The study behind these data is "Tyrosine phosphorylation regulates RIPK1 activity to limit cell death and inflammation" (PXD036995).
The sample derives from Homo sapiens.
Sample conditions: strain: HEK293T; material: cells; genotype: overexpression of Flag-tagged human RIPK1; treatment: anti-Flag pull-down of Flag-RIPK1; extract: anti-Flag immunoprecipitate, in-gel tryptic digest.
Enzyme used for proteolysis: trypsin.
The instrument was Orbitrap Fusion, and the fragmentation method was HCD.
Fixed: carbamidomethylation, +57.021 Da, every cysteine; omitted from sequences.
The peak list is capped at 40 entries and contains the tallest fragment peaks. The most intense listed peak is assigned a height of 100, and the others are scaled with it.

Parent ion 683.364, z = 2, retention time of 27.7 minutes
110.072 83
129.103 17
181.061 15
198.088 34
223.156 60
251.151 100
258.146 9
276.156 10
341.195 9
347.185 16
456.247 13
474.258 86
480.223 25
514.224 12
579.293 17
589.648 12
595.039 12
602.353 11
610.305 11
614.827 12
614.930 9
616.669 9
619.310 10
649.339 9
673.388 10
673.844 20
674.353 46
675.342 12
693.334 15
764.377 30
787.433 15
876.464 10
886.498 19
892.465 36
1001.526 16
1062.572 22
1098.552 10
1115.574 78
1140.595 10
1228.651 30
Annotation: 276.16 -> y2 +EK, 474.26 -> y4 +PT, 602.35 -> y5 +K, 673.39 -> y6 +A, 787.43 -> y7 +N, 886.50 -> y8 +V, 1001.53 -> y9 +D, 1115.57 -> y10 +N, 1228.65 -> y11 +L, 614.83 -> y11(2+), 251.15 -> b2 +HL, 480.22 -> b4 +ND, 579.29 -> b5 +V, 693.33 -> b6 +N, 764.38 -> b7 +A, 892.47 -> b8 +K, 610.31 -> b11(2+) +PTE, 129.10 -> y1-H2O, 258.15 -> y2-H2O, 456.25 -> y4-H2O, 1098.55 -> y10-NH3, 347.19 -> b3-H2O, 223.16 -> a2, 674.35 -> precursor-H2O(2+), 110.07 -> imm H
Assignment: HLNDVNAKPTEK (99%)
Modifications: none; Molecular formula: C58H96N18O20; Monoisotopic mass: 1364.7048 Da; Intensity explained: 79%; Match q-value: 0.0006; From protein: Receptor-interacting serine/threonine-protein kinase 1 (RIPK1, Q13546); Organism: Homo sapiens; Neutral mass: 1364.713 Da